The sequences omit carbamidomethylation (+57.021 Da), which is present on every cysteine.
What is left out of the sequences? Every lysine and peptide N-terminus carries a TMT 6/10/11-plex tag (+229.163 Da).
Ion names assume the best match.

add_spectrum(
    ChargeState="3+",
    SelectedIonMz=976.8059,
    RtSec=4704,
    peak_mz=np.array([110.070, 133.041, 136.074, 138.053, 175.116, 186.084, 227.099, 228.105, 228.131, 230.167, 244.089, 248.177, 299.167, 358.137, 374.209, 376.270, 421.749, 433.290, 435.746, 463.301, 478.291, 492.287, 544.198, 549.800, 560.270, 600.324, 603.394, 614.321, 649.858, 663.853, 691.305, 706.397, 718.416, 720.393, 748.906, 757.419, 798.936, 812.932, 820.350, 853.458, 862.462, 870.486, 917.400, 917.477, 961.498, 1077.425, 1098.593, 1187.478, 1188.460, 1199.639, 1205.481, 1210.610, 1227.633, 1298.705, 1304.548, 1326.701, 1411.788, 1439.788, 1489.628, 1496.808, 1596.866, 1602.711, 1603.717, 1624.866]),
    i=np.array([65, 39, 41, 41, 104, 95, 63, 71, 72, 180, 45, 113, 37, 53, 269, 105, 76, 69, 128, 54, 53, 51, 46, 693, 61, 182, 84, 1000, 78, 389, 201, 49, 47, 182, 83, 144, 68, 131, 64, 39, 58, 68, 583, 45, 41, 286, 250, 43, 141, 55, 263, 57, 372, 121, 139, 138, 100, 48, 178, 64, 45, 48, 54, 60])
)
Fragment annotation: 133.041 = imm. C(cam), 175.116 = y1, 186.084 = GQ internal, 227.099 = PE internal, 228.131 = VQ internal, 230.167 = whole tag, 244.089 = DQ internal, 299.167 = IGQ internal, 358.137 = PEM internal, 374.209 = y3, 435.746 = b5 2+, 492.287 = b6 2+, 544.198 = PEMAD internal, 549.800 = b7 2+, 560.270 = y5, 614.321 = b8 2+, 663.853 = b9 2+, 691.305 = y6, 720.393 = b10 2+, 748.906 = b11 2+, 812.932 = b12 2+, 820.350 = y7, 853.458 = b5-NH3, 862.462 = b13 2+, 870.486 = b5, 917.400 = y8, 1077.425 = y9, 1098.593 = b7, 1187.478 = y10-H2O, 1188.460 = y10-NH3, 1199.639 = a8, 1205.481 = y10, 1210.610 = b8-NH3, 1227.633 = b8, 1298.705 = a9, 1304.548 = y11, 1326.701 = b9, 1411.788 = a10, 1439.788 = b10, 1489.628 = y13, 1496.808 = b11, 1596.866 = a12, 1602.711 = y14, 1603.717 = y14 isotope, 1624.866 = b12
ID: RVQQEIDEVIGQVQCPEMADQAR (prob. 99%)
Modifications: only the fixed ones
Formula: C118[13C]4H203N36[15N]O42S2
Theoretical neutral mass: 2927.4432 Da
Precursor error: -16.2 ppm
Observed mass: 2927.396 Da

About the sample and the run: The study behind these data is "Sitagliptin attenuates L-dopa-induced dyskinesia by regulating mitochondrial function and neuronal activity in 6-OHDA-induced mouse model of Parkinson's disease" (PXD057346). Sample origin: Mus musculus. Digest: trypsin. Spectra were acquired by HCD fragmentation; the instrument was Orbitrap Exploris 240.